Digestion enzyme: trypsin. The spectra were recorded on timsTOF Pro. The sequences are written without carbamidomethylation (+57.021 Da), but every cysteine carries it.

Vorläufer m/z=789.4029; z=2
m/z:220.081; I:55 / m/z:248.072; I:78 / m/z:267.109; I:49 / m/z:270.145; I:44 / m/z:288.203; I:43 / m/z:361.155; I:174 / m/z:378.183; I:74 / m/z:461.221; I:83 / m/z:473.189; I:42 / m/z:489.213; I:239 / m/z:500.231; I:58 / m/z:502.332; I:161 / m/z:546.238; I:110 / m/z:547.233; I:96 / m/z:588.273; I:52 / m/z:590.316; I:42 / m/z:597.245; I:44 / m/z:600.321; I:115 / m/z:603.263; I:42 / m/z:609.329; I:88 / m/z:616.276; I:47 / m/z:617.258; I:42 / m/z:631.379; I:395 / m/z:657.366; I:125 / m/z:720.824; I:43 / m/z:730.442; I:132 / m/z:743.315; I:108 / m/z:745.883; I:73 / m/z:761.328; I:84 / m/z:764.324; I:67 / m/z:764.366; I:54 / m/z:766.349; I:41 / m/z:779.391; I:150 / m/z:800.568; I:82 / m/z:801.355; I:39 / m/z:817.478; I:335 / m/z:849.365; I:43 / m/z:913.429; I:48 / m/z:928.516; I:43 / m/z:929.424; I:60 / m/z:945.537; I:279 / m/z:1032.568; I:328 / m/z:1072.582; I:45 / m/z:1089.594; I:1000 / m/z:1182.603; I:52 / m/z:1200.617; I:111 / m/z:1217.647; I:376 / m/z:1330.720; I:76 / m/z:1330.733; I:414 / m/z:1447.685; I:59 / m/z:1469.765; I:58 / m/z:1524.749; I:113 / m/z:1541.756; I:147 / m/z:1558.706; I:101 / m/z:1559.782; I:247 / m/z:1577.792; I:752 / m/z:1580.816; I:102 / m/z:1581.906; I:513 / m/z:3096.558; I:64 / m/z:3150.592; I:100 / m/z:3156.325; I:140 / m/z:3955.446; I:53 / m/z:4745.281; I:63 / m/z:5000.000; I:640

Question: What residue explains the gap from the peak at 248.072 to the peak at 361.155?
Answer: For a gap of 113.083, the match is leucine or isoleucine (L/I), with residue mass 113.084.

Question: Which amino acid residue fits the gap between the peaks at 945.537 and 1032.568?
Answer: The gap amounts to 87.031; the matching residue is serine (S) at residue mass 87.032.

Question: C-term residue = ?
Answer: Arginine, i.e. R.

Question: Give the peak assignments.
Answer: 288.203 y2 | 502.332 y4 | 631.379 y5 | 730.442 y6 | 817.478 y7 | 945.537 y8 | 1032.568 y9 | 1089.594 y10 | 1217.647 y11 | 609.329 y11++ | 1330.733 y12 | 745.883 y13++ | 248.072 b2 | 361.155 b3 | 489.213 b4 | 546.238 b5 | 761.328 b7 | 928.516 y8-NH3 | 1200.617 y11-NH3 | 600.321 y11-H2O++ | 657.366 y12-NH3++ | 743.315 b7-H2O | 929.424 b9-H2O | 461.221 a4 | 1577.792 parent

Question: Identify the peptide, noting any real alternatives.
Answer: SCLQGSQSVETIIR (almost certain)

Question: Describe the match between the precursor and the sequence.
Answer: m/z (calc) = 789.4012; error = +2.1 ppm.

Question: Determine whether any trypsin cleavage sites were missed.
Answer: No.

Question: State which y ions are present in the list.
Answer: y2, y4, y5, y6, y7, y8, y9, y10, y11, y12 and y13.